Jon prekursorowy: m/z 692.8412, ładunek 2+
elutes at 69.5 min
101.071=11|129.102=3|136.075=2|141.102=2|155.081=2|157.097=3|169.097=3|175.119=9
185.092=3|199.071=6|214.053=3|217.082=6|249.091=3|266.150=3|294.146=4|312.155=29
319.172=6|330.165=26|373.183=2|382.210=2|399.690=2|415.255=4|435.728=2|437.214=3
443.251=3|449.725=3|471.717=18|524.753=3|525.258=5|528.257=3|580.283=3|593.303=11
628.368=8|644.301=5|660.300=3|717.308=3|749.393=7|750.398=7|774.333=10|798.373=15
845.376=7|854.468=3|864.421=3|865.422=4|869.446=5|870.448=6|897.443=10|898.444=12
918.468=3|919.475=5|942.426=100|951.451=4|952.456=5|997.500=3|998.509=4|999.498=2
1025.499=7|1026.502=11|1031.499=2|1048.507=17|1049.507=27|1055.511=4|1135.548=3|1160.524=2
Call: ESLLPAGGPEDGSR, very high, 99%
Modifications: none
Monoisotopic mass: 1383.6630 Da
Mass error: +3.5 ppm
Intensity explained: 49%
Backbone bonds with an ion: 9 of 13
Precursor neutral mass: 1383.668 Da
Order not fixed by the main ion series: E1-S2, P9-D11, G12-S13
Marked peaks: 942.426 -> y10 | 312.155 -> b3-H2O | 330.165 -> b3 | 471.717 -> y10(2+) | 774.333 -> y8 | 175.119 -> y1 | 845.376 -> y9 | 199.071 -> b2-H2O | 319.172 -> y3 | 217.082 -> b2 | 415.255 -> a4 | 1055.511 -> y11 | 443.251 -> b4 | 660.300 -> y6 | 169.097 -> internal PA | 528.257 -> y11(2+) | 717.308 -> y7 | 155.081 -> internal GP | 141.102 -> internal PA-CO
Apparently also in the isolation window: TDRPSSPGVQPSDGVGVFDR (3+), giving 373.183 -> b3 | 437.214 -> y3 | 593.303 -> y5 | 644.301 -> b6 | 749.393 -> y7 | 798.373 -> b8 | 864.421 -> y8 | 897.443 -> b9 | 951.451 -> y9 | 1025.499 -> b10 | 1048.507 -> y10

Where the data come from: The enzyme used for digestion was trypsin. Instrument used: Orbitrap Exploris 480. Fragmentation used: HCD.